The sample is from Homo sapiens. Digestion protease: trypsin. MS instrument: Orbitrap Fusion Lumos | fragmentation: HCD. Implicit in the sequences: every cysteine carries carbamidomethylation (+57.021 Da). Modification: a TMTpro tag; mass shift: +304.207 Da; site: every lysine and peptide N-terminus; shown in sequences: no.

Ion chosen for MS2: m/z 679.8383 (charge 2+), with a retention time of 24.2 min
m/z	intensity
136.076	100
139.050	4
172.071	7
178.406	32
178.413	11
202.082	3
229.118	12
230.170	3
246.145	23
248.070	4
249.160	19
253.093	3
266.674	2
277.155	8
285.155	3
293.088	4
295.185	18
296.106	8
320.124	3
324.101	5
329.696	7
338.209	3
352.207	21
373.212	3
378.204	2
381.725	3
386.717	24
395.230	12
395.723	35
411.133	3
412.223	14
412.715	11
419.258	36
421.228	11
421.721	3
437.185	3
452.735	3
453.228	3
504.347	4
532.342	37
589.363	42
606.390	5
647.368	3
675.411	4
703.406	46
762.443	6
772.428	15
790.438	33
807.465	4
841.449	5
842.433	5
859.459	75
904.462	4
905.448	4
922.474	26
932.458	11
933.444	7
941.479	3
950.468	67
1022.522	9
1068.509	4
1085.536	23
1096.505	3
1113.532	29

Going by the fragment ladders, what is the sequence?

Precursor m/z 679.8383 at 2+ works out to 1357.662 Da neutral mass.

b ladder, read from the N-terminal end, beginning with a proton (1.007):
b1 419.258: +418.251 = N with the terminal +304.21
b2 532.342: +113.084 = L/I
b3 589.363: +57.021 = G
b4 703.406: +114.043 = N
b5 790.438: +87.032 = S
b6 950.468: +160.030 = C(+57.02)
b7 1113.532: +163.064 = Y
Last b ion to MH+ minus water: 227.13 = possibly A + R, or L/I + N, or Q + V (order not shown)

These steps get as far as NLGNSCY[227.13], leaving the gaps open. Each L may be isoleucine.

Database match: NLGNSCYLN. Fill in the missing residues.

227.13: LN, 227.127 by calculation
Whole peptide: calculated 1357.662 Da, measured 1357.662.

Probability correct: 0.99
Fragment assignments: 136.076: immonium Y | 172.071: internal GN | 202.082: internal NS | 229.118: y2-NH3 | 246.145: y2 | 248.070: internal SC | 249.160: internal YL-CO | 277.155: internal YL | 285.155: internal LGN | 296.106: internal CY-CO | 324.101: internal CY | 411.133: internal SCY | 419.258: b1 | 437.185: internal CYL | 504.347: a2 | 532.342: b2 | 589.363: b3 | 675.411: a4 | 703.406: b4 | 762.443: a5 | 772.428: b5-H2O | 790.438: b5 | 922.474: a6 | 932.458: b6-H2O | 933.444: b6-NH3 | 950.468: b6 | 1085.536: a7 | 1096.505: b7-NH3 | 1113.532: b7